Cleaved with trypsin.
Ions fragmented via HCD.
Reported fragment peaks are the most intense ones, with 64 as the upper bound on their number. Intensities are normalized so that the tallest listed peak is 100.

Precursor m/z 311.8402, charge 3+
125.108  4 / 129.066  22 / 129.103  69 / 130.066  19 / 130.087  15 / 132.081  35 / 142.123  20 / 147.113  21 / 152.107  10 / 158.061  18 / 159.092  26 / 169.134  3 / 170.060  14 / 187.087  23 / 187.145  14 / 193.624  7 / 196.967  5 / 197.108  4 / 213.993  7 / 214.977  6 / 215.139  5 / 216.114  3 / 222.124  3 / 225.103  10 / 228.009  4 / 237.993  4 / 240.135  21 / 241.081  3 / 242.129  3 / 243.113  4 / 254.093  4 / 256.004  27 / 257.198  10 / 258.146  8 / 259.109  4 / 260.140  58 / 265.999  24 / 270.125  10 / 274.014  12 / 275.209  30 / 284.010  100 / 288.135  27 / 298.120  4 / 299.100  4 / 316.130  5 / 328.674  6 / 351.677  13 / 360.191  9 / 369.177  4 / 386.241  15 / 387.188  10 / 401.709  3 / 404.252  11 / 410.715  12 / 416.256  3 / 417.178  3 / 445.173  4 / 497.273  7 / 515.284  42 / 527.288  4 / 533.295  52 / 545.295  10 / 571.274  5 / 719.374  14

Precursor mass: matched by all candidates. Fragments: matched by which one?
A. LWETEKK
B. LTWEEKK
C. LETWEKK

B, namely LTWEEKK. b and y ions matched to peaks: 4 for A, 8 for B and 4 for C.

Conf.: near certain, 99%
Fragment matches: y1-H2O = 129.103, y4 = 533.295, y4-H2O = 515.284, y2 = 275.209, immonium W = 159.092, y1 = 147.113, y3-H2O = 386.241, y1-NH3 = 130.087, y5 = 719.374, a2 = 187.145, y5-NH3++ = 351.677, y6++ = 410.715, y3 = 404.252, int(EEK) = 387.188, y2-H2O = 257.198, y5++ = 360.191, y4-H2O++ = 258.146, y3-H2O++ = 193.624, b2 = 215.139, int(EEK-H2O) = 369.177, int(WEE) = 445.173, int(TWE) = 417.178, y6-H2O++ = 401.709